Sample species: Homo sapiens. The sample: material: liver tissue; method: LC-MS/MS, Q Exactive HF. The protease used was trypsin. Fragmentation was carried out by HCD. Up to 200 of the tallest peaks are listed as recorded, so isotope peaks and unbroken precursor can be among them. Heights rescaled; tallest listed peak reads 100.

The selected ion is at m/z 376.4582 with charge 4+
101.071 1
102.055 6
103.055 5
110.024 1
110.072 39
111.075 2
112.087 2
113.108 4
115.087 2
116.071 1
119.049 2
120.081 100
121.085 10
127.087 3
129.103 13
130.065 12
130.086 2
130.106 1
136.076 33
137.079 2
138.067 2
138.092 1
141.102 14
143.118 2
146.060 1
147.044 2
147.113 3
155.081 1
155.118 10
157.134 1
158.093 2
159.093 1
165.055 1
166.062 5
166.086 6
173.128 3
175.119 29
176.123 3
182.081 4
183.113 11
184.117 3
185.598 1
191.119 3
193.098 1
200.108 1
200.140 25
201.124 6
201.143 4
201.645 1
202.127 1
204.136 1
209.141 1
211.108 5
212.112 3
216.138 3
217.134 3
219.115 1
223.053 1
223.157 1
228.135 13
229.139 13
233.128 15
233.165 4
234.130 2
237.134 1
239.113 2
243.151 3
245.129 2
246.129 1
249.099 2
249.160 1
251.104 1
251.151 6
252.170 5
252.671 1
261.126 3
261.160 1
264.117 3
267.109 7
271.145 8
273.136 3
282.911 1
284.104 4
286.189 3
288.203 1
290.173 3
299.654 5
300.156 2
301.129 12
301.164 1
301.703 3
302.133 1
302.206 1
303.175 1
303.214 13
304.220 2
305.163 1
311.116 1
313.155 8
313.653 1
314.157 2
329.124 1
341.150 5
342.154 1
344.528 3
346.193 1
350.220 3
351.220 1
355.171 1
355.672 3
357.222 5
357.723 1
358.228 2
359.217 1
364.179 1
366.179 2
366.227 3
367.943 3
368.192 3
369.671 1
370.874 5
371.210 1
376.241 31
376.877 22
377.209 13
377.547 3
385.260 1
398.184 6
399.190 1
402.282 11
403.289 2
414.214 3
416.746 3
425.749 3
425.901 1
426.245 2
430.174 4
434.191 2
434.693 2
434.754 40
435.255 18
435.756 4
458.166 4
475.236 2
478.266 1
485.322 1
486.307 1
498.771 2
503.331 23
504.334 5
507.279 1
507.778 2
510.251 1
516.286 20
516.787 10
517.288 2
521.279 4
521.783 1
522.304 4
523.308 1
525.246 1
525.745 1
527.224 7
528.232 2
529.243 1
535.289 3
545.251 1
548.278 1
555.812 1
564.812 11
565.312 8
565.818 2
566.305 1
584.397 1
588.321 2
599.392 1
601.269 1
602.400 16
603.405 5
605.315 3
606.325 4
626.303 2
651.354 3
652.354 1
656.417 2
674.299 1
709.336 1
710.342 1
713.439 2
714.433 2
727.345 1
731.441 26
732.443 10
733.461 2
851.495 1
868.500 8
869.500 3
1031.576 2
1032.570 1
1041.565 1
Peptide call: NIFPYHEVTVKR
Reliability: secure, 99%
Mods: none; Formula: C70H107N19O18; Calculated mass: 1501.8041 Da; Cleavages seen: 10 of 11; Protein: Glycogen debranching enzyme (AGL, P35573); Precursor neutral mass: 1501.804 Da
Ions assigned:
102.055,immonium E
110.072,immonium H
111.075,immonium H isotope
112.087,immonium R-NH3
120.081,immonium F
121.085,immonium F isotope
136.076,immonium Y
137.079,immonium Y isotope
158.093,y1-NH3
173.128,internal VT-CO
175.119,y1
176.123,y1 isotope
183.113,internal VT-H2O
184.117,internal VT-H2O isotope
200.140,a2
201.124,internal VT
201.143,a2 isotope
202.127,internal VT isotope
211.108,b2-NH3
217.134,internal FP-CO
228.135,b2
233.128,internal PY-CO
233.165,internal IF-CO
234.130,internal PY-CO isotope
239.113,internal HE-CO
245.129,internal FP
246.129,internal FP isotope
249.099,internal HE-H2O
252.170,y4(2+)
252.671,y4(2+) isotope
261.126,internal PY
261.160,internal IF
267.109,internal HE
273.136,internal YH-CO
282.911,y9(4+)
286.189,y2-NH3
290.173,y7(3+)
301.129,internal YH
301.703,y5(2+)
302.133,internal YH isotope
302.206,y5(2+) isotope
303.214,y2
304.220,y2 isotope
344.528,y8(3+)
357.222,y6-H2O(2+)
357.723,y6-H2O(2+) isotope
366.179,internal HEV
366.227,y6(2+)
385.260,y3-NH3
398.184,internal PYH
399.190,internal PYH isotope
402.282,y3
403.289,y3 isotope
425.749,y7-H2O(2+)
425.901,y10(3+)
426.245,y7-NH3(2+)
430.174,internal YHE
434.754,y7(2+)
435.255,y7(2+) isotope
435.756,y7(2+) 2nd isotope
485.322,y4-H2O
486.307,y4-NH3
503.331,y4
504.334,y4 isotope
507.279,y8-H2O(2+)
507.778,y8-H2O(2+) isotope
516.286,y8(2+)
516.787,y8(2+) isotope
517.288,y8(2+) 2nd isotope
521.279,internal IFPY
527.224,internal PYHE
528.232,internal PYHE isotope
529.243,internal YHEV
545.251,internal FPYH
555.812,y9-H2O(2+)
564.812,y9(2+)
565.312,y9(2+) isotope
565.818,y9(2+) 2nd isotope
602.400,y5
603.405,y5 isotope
713.439,y6-H2O
727.345,internal PYHEVT
731.441,y6
732.443,y6 isotope
868.500,y7
869.500,y7 isotope